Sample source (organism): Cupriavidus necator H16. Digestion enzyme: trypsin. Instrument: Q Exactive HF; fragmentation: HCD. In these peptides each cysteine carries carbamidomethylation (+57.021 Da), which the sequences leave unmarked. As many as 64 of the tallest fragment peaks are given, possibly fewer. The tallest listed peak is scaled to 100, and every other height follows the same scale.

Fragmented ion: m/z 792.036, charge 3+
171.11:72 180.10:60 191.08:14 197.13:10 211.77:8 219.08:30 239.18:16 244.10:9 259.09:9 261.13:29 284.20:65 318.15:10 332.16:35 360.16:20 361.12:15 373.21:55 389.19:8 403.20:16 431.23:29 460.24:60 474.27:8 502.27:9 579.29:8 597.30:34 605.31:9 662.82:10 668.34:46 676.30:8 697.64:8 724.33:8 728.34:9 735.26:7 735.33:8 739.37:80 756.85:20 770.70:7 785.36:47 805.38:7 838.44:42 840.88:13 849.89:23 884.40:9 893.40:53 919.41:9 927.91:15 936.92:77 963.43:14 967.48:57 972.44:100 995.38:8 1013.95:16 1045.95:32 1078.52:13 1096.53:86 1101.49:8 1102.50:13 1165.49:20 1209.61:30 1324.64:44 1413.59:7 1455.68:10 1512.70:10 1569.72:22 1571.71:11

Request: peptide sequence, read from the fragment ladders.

The precursor sits at m/z 792.036 with charge 3+, so the neutral mass is 2373.086 Da.

y ladder as read from the C-terminus, with water plus a proton (19.018) as the base:
y? 373.21: +354.19 = unidentified residues
y? 460.24: +87.03 = S
y? 597.30: +137.06 = H
y? 668.34: +71.04 = A
y? 739.37: +71.03 = A
y? 838.44: +99.07 = V
y? 967.48: +129.04 = E
y? 1096.53: +129.05 = E
y? 1209.61: +113.08 = L/I
y? 1324.64: +115.03 = D
y? 1455.68: +131.04 = M
y? 1512.70: +57.02 = G
y? 1569.72: +57.02 = G
Gap from the last y ion to MH+: 804.37 = unidentified residues

b series from the N-terminal end, starting value H+ (1.007):
b2 171.11: +170.10 = maybe A + V, or G + L/I; order not shown
b3 284.20: +113.09 = L/I
b4 431.23: +147.03 = M(+15.99)
b5 502.27: +71.04 = A
b? 805.38: +303.11 = unidentified residues
b? 919.41: +114.03 = possibly N, or G + G
b? 1165.49: +246.08 = maybe D + M; order not shown

These steps get as far as {170.10}LM[Oxidation]A{303.11}GGMDLEEVAAHS{354.19}, leaving the gaps open. Any L could be I.

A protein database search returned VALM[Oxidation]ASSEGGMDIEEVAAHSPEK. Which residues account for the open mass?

Gap 170.10 -> VA (170.106)
Gap 303.11 -> SSE (303.107)
Gap 354.19 -> PEK (354.190)
Calculated mass 2373.083 Da; observed 2373.086 Da.

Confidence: high
What each peak is: 171.11 (b2) | 191.08 (internal M[Oxidation]A-28) | 219.08 (internal M[Oxidation]A) | 259.09 (internal EE) | 261.13 (internal LM[Oxidation]) | 284.20 (b3) | 332.16 (internal ALM[Oxidation]) | 360.16 (internal MDI) | 361.12 (internal GGMD) | 373.21 (y3) | 403.20 (internal ALM[Oxidation]A) | 431.23 (b4) | 460.24 (y4) | 474.27 (a5) | 502.27 (b5) | 579.29 (y5-18) | 597.30 (y5) | 605.31 (y11^2+) | 662.82 (y12^2+) | 668.34 (y6) | 697.64 (y20^3+) | 728.34 (y13^2+) | 735.33 (y21^3+) | 739.37 (y7) | 756.85 (y14^2+) | 770.70 (prec-64^3+) | 785.36 (y15^2+) | 805.38 (b8) | 838.44 (y8) | 840.88 (y16-18^2+) | 849.89 (y16^2+) | 884.40 (y17-18^2+) | 893.40 (y17^2+) | 919.41 (b10) | 927.91 (y18-18^2+) | 936.92 (y18^2+) | 963.43 (y19-18^2+) | 967.48 (y9) | 972.44 (y19^2+) | 1013.95 (y20-64^2+) | 1045.95 (y20^2+) | 1078.52 (y10-18) | 1096.53 (y10) | 1101.49 (b12-64) | 1102.50 (y21^2+) | 1165.49 (b12) | 1209.61 (y11) | 1324.64 (y12) | 1455.68 (y13) | 1512.70 (y14) | 1569.72 (y15)